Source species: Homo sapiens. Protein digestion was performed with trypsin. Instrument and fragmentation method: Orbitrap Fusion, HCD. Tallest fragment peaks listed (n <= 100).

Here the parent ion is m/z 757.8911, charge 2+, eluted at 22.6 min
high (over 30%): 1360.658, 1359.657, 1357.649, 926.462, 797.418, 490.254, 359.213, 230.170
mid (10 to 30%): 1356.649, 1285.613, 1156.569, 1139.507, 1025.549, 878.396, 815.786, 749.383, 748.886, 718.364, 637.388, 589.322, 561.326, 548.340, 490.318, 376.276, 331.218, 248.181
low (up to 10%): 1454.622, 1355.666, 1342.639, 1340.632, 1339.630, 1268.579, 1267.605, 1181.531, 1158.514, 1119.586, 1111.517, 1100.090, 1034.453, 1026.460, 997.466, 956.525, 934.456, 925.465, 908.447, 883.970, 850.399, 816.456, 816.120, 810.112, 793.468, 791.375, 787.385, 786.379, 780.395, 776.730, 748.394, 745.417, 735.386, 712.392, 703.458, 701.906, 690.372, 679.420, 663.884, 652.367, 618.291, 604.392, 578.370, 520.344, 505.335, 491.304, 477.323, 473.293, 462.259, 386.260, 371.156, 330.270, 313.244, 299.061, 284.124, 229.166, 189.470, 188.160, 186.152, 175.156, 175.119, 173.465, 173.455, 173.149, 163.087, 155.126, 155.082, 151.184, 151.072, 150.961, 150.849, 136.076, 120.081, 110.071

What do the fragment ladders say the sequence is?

Precursor: m/z 757.8911; charge: 2+; neutral mass: 1513.768 Da.

y ladder as read from the C-terminus, with water plus a proton (19.018) as the base:
y1 376.276: +357.258 = K(+229.16)
y2 490.318: +114.042 = N
y3 637.388: +147.070 = F
y4 797.418: +160.030 = C(+57.02)
y5 926.462: +129.044 = E
y7 1156.569: +230.107 = a mass that would fit E + T, or M + V
Delta mass, final y ion to intact peptide (MH+): 358.21 = E with the terminal +229.16

b series, read from the N-terminus, starting from a proton (1.007):
b1 359.213: +358.206 = E with the terminal +229.16
b2 490.254: +131.041 = M
b3 589.322: +99.068 = V
b4 718.364: +129.042 = E
b5 878.396: +160.032 = C(+57.02)
b7 1139.507: +261.111 = a mass that would fit F + N
Gap from the last b ion to MH+ - H2O: 357.26 = K(+229.16)

The peptide matched here is [TMT6plex]-EMVEC[Carbamidomethyl]FNK[TMT6plex]; its mass is calculated as 1513.767 Da.

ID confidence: confident, 99%
Ion assignments:
imm. F	120.081
tag ion	230.170
a1	331.218
b1	359.213
y1	376.276
a2	462.259
y2-NH3	473.293
b2	490.254
y2	490.318
a3	561.326
b3	589.322
y3	637.388
a4	690.372
b4	718.364
precursor-H2O^2+	748.886
precursor-NH3^2+	749.383
y4-NH3	780.395
y4	797.418
a5	850.399
b5	878.396
y5-H2O	908.447
y5	926.462
a7	1111.517
b7	1139.507
y7	1156.569